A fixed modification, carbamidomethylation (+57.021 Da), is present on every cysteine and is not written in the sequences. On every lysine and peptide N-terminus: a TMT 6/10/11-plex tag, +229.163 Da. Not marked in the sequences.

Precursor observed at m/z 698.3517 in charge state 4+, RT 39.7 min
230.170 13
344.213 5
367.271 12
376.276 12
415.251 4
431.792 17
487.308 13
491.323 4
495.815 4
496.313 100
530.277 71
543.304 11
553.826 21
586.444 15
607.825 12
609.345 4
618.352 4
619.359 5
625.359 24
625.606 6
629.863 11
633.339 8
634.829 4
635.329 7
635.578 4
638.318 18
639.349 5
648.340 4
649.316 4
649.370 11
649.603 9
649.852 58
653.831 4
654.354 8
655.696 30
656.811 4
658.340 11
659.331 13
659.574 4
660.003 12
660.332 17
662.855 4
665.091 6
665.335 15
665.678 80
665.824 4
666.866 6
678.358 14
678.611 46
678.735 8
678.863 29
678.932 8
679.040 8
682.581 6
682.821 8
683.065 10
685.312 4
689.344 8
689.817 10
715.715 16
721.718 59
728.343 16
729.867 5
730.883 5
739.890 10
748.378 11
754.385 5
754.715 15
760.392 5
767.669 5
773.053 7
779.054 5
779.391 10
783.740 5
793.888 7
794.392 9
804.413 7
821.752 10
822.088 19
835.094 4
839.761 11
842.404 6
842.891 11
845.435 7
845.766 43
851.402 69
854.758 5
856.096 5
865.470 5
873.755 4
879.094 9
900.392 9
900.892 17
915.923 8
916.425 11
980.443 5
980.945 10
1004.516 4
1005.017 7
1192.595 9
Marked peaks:
ion	m/z
y1 +K	376.276
y2²⁺ +K	367.271
y3²⁺ +E	431.792
y4²⁺ +E	496.313
y5²⁺ +D	553.826
y6²⁺ +E	618.352
y8²⁺ +EN	739.890
y9²⁺ +E	804.413
y10³⁺ +K	655.696
b1 +N	344.213
b2 +A	415.251
b3 +D	530.277
b7²⁺	656.811
b11²⁺	900.392
y4-H2O²⁺	487.308
y6-H2O²⁺	609.345
y8-H2O²⁺	730.883
b5-H3PO4	728.343
b6-H3PO4²⁺	543.304
b7-H3PO4²⁺	607.825
b10-H3PO4²⁺	793.888
b11-H3PO4²⁺	851.402
b12-H3PO4²⁺	915.923
b13-H3PO4²⁺	980.443
intact tag	230.170
b10-H3PO4²⁺ 13C	794.392
b11²⁺ 13C	900.892
b12-H3PO4²⁺ 13C	916.425
b13-H3PO4²⁺ 13C	980.945
Best hit: NADES[Phospho]KEENEDEEKK
Probability correct: 0.99
PTMs: phosphorylation on S5 | Molecular formula: C102[13C]16H193N24[15N]4O46P | Error: -0.1 ppm | Backbone bonds with an ion: 12 of 14 | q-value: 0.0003 | Species: Plasmodium falciparum | Precursor neutral mass: 2789.378 Da | Order not shown by the fragments: E4-S5, E8-N9

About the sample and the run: Sample source (organism): Plasmodium falciparum 3D7. Sample conditions: strain: 3D7 DiCre PP7-HA:loxP; material: schizonts (saponin-lysed parasite pellet); medium: RPMI 1640 with Albumax II in human erythrocytes; extract: SMOAC phosphopeptide enrichment, basic reversed-phase fractionation; tmt channels: vehicle (DMSO) vs rapamycin-induced PP7 disruption, 5 each; fraction: fraction 4. The proteins were cleaved with trypsin. Acquisition: CID on Orbitrap Eclipse.